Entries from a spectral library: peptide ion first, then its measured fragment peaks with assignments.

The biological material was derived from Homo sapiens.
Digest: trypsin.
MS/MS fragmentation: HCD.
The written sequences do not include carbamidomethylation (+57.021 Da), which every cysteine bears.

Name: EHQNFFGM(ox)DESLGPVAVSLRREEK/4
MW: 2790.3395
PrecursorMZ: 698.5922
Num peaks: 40
120.0807 39 imm(F)
171.1121 9 internal-LG
185.1280 9
205.0637 9 internal-GM(ox)
267.1083 12 b2
320.0928 11 internal-GM(ox)D
395.1687 12 b3
428.5892 9 y11+++
509.2142 14 b4
609.0197 9
609.3511 11
642.3772 30 y11++
656.2785 32 b5
657.2925 13
662.3885 9
666.8690 10
670.8857 90 y12++
671.9012 14
678.1011 8
678.6021 10
689.3951 13
727.4270 42 y13++
761.9564 9
770.9427 100 y14++
803.3457 19 b6
835.4682 20 y15++
835.9590 20
836.4836 10
860.3705 27 b7
861.3986 9
892.9771 53 y16++
894.0013 13
913.0091 27
963.0386 9
981.5709 9
982.5760 11
995.0345 10
995.5010 17
1007.4398 9
1338.5627 9
Probability: 99%